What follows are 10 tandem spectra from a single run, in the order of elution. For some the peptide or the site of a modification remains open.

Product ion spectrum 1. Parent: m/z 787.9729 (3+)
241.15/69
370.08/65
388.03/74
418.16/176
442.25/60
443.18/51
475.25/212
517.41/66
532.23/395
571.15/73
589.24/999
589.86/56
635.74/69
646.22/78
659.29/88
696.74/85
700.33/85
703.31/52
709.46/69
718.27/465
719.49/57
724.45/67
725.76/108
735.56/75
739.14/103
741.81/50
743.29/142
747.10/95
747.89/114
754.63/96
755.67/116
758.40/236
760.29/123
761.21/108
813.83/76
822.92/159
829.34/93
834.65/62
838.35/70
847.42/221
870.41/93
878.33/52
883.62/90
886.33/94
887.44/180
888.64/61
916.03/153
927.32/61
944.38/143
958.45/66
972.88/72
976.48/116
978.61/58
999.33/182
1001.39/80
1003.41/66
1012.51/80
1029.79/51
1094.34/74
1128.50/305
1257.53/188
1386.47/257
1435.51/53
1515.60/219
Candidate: AGPLGGS(+79.97)SYEEEEEEEGGGGGER [tentative]; or AGPLGGSSY(+79.97)EEEEEEEGGGGGER [speculative]; or AGPLGGSS(+79.97)YEEEEEEEGGGGGER [speculative]
The fragments leave the site open.
Peak labels (first sequence): y4 = 418.16, y5 = 475.25, y6 = 532.23, y7 = 589.24, y8-H2O = 700.33, b14-H3PO4^2 = 709.46, y8 = 718.27, y14^2 = 747.10, parent-H3PO4^3 = 755.67, b14^2 = 758.40, b15-H2O^2 = 813.83, b15^2 = 822.92, y9-H2O = 829.34, b16-H3PO4^2 = 838.35, y9 = 847.42, b9 = 870.41, b16-H2O^2 = 878.33, b16^2 = 887.44, b17^2 = 916.03, b18^2 = 944.38, y10-H2O = 958.45, b19^2 = 972.88, y10 = 976.48, b10 = 999.33, b20^2 = 1001.39, y19-H2O^2 = 1003.41, y19^2 = 1012.51, b21^2 = 1029.79, b22^2 = 1094.34, b11 = 1128.50, b12 = 1257.53, b13 = 1386.47, b14 = 1515.60

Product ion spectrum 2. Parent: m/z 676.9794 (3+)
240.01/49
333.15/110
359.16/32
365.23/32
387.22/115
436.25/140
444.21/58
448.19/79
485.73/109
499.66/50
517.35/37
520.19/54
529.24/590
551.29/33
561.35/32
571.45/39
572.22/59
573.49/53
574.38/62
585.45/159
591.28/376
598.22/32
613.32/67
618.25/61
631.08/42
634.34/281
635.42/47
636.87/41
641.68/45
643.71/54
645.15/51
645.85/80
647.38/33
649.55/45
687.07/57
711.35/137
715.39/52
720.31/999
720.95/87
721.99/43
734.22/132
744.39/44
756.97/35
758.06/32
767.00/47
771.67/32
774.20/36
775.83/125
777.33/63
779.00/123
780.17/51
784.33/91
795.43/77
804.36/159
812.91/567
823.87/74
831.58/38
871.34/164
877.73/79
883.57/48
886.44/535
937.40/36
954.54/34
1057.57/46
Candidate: EQFGQDGPISVHC(+57.02)S(+27.99)AGVGR [tentative]
Peak labels: b3-H2O = 387.22, y8^2 or y13-H2O^3 = 436.25, b4-H2O = 444.21, y9^2 = 485.73, y10^2 = 529.24, b5-H2O = 572.22, y6 = 574.38, y17-H2O^3 or y11^2 = 585.45, y17^3 = 591.28, y12^2 or y18^3 = 634.34, y14-H2O^2 = 711.35, y14^2 = 720.31, y7 = 734.22, b7-H2O = 744.39, y15-NH3^2 or y15-H2O^2 = 775.83, y15^2 = 784.33, y16-NH3^2 or y16-H2O^2 = 804.36, y16^2 = 812.91, y8 = 871.34, y17^2 = 886.44, y10 = 1057.57

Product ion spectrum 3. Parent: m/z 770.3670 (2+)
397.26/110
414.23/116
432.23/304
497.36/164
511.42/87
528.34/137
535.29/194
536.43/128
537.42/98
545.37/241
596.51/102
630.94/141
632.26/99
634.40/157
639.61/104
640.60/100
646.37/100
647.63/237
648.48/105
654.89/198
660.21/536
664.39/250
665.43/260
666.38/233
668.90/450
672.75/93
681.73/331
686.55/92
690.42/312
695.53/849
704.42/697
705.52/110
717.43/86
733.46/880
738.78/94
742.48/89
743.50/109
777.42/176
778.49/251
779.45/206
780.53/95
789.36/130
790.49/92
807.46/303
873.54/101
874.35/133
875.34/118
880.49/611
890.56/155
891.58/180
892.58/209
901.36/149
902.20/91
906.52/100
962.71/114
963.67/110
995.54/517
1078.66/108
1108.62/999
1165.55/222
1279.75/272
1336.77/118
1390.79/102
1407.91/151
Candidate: GYLHYVFDLGNGAN [firm]
PTMs: none | Formula: C71H98N18O21 | Explained intensity: 48% | Cleavage: one end was not made by the enzyme
Peak labels: y5-H2O = 414.23, y5 = 432.23, y6-NH3 = 528.34, y6 = 545.37, b5 = 634.40, y7 or y12^2 = 660.21, b12^2 = 668.90, b13^2 = 704.42, b6 = 733.46, y8 = 807.46, b7 = 880.49, y9 = 906.52, b8 = 995.54, b9 = 1108.62, b10 = 1165.55, b11 = 1279.75, b12 = 1336.77, b13-NH3 = 1390.79

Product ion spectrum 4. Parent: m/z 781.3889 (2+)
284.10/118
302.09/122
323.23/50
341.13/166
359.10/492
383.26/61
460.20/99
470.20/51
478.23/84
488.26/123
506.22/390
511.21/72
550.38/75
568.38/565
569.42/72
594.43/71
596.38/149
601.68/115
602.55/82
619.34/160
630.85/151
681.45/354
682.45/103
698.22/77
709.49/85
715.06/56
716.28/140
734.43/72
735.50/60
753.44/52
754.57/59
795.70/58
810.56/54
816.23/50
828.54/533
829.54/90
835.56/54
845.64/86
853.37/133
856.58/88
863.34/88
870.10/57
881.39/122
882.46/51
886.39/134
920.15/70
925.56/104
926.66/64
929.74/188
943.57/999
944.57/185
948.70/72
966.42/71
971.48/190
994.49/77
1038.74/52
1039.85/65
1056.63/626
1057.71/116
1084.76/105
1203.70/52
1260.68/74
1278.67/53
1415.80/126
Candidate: (+27.99)-SGEGFIDFIGQVHK [fair]; or S(+27.99)GEGFIDFIGQVHK [speculative]
The fragments leave the site open.
Peak labels (first sequence): b3-H2O = 284.10, b3 = 302.09, b4-H2O = 341.13, b4 = 359.10, y3 = 383.26, a5 = 478.23, b5-H2O = 488.26, b5 = 506.22, y4 = 511.21, y5-H2O = 550.38, y5 = 568.38, y5 M+1 = 569.42, b6 = 619.34, y11^2 = 630.85, y6 = 681.45, y6 M+1 = 682.45, b7-H2O = 716.28, b7 = 734.43, y7-H2O = 810.56, y7 = 828.54, y7 M+1 = 829.54, a8 = 853.37, b8-H2O = 863.34, b8 = 881.39, b8 M+1 = 882.46, y8-H2O = 925.56, y8-H2O M+1 = 926.66, y8 = 943.57, y8 M+1 = 944.57, a9 = 966.42, b9 = 994.49, y9-H2O = 1038.74, y9 = 1056.63, y9 M+1 = 1057.71, y10 = 1203.70, b12 = 1278.67, b13 = 1415.80

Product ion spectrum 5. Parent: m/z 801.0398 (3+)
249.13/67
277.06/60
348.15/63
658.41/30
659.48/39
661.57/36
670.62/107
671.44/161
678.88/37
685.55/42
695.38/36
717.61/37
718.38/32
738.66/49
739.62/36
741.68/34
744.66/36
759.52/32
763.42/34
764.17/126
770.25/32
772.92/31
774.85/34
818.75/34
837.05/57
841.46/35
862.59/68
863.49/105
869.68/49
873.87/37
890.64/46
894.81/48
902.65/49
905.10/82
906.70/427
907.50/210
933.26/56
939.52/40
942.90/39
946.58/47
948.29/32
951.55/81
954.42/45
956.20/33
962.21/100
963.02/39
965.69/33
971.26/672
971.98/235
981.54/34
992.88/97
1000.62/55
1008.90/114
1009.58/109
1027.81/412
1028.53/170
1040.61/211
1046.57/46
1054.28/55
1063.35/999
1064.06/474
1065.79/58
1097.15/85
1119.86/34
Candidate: YLALESMC(+57.02)TLAS(+27.99)SEFSHEAVK [speculative]; or YLALESMC(+57.02)TLASS(+27.99)EFSHEAVK [speculative]; or YLALESMC(+57.02)T(+27.99)LASSEFSHEAVK [speculative]
The fragments leave the site open.
Peak labels (first sequence): a2 = 249.13, b2 = 277.06, b3 = 348.15, y16^2 = 906.70, y8 = 946.58, y17-H2O^2 or y17-NH3^2 = 962.21, y17^2 = 971.26, y18^2 = 1027.81, y19^2 = 1063.35

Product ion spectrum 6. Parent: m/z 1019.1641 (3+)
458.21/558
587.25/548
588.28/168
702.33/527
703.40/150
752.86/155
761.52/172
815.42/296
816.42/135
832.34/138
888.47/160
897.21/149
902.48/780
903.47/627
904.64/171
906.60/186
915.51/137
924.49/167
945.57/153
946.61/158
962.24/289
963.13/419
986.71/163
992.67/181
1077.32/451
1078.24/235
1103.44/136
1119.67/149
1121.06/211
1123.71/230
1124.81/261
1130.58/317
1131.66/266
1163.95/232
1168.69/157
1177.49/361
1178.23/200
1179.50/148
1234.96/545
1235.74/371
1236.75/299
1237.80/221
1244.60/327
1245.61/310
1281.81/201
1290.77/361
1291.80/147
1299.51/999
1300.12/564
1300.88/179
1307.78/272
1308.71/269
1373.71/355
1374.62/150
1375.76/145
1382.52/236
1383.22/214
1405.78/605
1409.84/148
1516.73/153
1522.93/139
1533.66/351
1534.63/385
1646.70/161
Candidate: KYPN(+0.98)KYESIIATLC(+57.02)ENLDSLDEPDAR [tentative]; or KYPNKYESIIATLC(+57.02)EN(+0.98)LDSLDEPDAR [speculative]
The fragments leave the site open.
Peak labels (first sequence): y4 = 458.21, y5 = 587.25, y5 M+1 = 588.28, y6 = 702.33, y6 M+1 = 703.40, y7 = 815.42, y7 M+1 = 816.42, y8 = 902.48, b15^2 = 906.60, b7 = 924.49, b18^2 = 1077.32, b19^2 = 1121.06, y10 = 1130.58, y10 M+1 = 1131.66, b20-H2O^2 = 1168.69, b20^2 = 1177.49, b21^2 = 1234.96, y11 = 1244.60, y11 M+1 = 1245.61, b22-H2O^2 or b11-H2O = 1290.77, b22^2 = 1299.51, y12 = 1373.71, y12 M+1 = 1374.62, b24^2 = 1405.78, b12 = 1409.84, b13 = 1522.93, y13 = 1533.66, y13 M+1 = 1534.63, y14 = 1646.70

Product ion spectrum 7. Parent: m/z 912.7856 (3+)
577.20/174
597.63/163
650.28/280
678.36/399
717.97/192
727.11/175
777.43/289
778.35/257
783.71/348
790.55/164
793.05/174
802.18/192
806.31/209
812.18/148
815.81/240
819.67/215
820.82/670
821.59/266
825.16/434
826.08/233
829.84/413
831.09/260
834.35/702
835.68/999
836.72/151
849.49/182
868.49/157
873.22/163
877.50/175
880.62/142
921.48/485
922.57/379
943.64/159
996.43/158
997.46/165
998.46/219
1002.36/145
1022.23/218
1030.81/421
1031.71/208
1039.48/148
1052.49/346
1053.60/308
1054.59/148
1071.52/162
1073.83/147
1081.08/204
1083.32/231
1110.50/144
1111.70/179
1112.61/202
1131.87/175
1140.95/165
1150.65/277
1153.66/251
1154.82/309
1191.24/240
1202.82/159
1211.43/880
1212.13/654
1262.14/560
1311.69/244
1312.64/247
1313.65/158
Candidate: LTTPTYGDLNHLVSATMSGVTT(+27.99)C(+57.02)LR [fair]; or LTTPTYGDLNHLVSATMSGVT(+27.99)TC(+57.02)LR [speculative]
The fragments leave the site open.
Peak labels (first sequence): y4 or y10^2 = 577.20, y5 = 678.36, y6 = 777.43, y15^2 = 831.09, y7 = 834.35, b8 = 849.49, y8 = 921.48, y18^2 = 1002.36, y19^2 = 1030.81, y9 = 1052.49, y10 = 1153.66, y22^2 = 1211.43, y12 = 1311.69

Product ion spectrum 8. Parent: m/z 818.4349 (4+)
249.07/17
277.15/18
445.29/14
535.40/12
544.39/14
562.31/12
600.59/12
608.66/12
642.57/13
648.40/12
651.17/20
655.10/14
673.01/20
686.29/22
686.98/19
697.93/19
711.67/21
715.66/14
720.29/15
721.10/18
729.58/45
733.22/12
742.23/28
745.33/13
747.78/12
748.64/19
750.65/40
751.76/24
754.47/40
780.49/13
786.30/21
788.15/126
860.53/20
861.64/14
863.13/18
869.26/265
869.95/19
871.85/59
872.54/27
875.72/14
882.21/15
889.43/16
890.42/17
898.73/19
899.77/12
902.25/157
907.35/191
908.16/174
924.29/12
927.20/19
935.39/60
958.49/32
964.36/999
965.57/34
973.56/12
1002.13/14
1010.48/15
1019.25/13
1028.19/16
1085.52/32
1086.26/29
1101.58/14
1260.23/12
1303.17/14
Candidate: KLDGETTDLQDQIAELQAQVDELKVQLTK selected as M+1 [tentative]; or KLDGETTDLQDQIAELQAQ(+0.98)VDELKVQLTK [speculative]; or KLDGETTDLQDQIAELQ(+0.98)AQVDELKVQLTK [speculative]
Peak labels (first sequence): y11^2 = 651.17, y12^2 = 686.29, b13^2 = 729.58, y13^2 = 750.65, b8 = 860.53, b8 M+1 = 861.64, y15^2 = 871.85, y16^2 = 907.35, y8 = 958.49, y19^2 = 1085.52

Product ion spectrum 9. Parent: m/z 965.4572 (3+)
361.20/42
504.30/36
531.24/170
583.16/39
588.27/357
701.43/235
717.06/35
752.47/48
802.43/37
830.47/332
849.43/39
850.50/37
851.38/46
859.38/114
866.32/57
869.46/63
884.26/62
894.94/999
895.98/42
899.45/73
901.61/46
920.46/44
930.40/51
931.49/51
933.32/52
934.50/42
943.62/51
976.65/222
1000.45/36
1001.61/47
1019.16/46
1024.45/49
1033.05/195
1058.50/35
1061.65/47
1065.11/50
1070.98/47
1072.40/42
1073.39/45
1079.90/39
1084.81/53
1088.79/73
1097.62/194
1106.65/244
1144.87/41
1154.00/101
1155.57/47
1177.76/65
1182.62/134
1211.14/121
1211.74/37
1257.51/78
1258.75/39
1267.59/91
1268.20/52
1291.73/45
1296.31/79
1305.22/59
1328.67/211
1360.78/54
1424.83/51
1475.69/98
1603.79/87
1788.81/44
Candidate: (+27.99)-EQPLDEEMKEAFQNAYLELGGLGER [tentative]; or EQPLDEEMK(+27.99)EAFQNAYLELGGLGER [speculative]
The fragments leave the site open.
Peak labels (first sequence): y3 = 361.20, y5 = 531.24, y6 = 588.27, y7 = 701.43, b13^2 = 802.43, y8 = 830.47, b7-H2O = 851.38, b14^2 = 859.38, b7 = 869.46, y16^2 = 884.26, b15^2 = 894.94, y9 = 943.62, b16^2 = 976.65, b8 = 1000.45, b17^2 = 1033.05, b18^2 = 1097.62, y10 = 1106.65, b19^2 = 1154.00, y11 = 1177.76, b20^2 = 1182.62, b21^2 = 1211.14, b10 = 1257.51, b22^2 = 1267.59, y12 = 1291.73, y23^2 = 1305.22, b11 = 1328.67, b12 = 1475.69, b13 = 1603.79, b15 = 1788.81

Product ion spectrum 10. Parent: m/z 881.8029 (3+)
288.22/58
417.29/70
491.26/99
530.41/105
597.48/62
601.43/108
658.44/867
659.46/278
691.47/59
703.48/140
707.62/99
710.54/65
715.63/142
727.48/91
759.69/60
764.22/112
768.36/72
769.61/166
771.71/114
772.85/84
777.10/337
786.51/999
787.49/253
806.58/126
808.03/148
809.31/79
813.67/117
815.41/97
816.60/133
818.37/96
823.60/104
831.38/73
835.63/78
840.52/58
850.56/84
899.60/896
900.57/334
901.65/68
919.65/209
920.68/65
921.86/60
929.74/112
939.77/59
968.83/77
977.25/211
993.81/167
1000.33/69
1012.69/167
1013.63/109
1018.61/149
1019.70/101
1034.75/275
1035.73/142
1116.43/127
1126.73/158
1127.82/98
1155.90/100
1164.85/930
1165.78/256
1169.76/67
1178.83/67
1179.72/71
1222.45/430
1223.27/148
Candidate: VTDPYN(+0.98)DLVKEELNIIQGALELR [good]
PTMs: deamidation on N6 | Formula: C117H191N29O40 | Explained intensity: 71%
Peak labels: y3 = 417.29, y4 = 530.41, y5 = 601.43, y6 = 658.44, y6 M+1 = 659.46, b6 = 691.47, b13^2 = 759.69, y20^3 = 777.10, y7 = 786.51, y7 M+1 = 787.49, y14^2 = 813.67, y21^3 = 815.41, b14^2 = 816.60, y8 = 899.60, y8 M+1 = 900.57, y16^2 = 919.65, b16^2 = 929.74, y17^2 = 977.25, b17^2 = 993.81, y9 = 1012.69, y9 M+1 = 1013.63, b9 = 1018.61, b9 M+1 = 1019.70, y18^2 = 1034.75, y19^2 = 1116.43, y10 = 1126.73, y10 M+1 = 1127.82, y20^2 = 1164.85, b21-H2O^2 = 1169.76, b21^2 = 1178.83, y21^2 = 1222.45

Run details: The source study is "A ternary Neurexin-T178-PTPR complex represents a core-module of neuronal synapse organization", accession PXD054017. The study's record names Mus musculus and Rattus norvegicus. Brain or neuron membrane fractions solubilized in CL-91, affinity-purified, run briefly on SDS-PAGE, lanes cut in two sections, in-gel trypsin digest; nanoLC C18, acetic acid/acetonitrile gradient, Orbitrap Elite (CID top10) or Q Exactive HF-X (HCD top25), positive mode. Conditions of this sample: material: brain membrane fraction; treatment: affinity purification with anti-NRX1-3; method: Orbitrap Elite, CID top10. Proteins were proteolysed with trypsin. Fragmentation: CID. The fragment scans are low resolution (about ±0.5 m/z).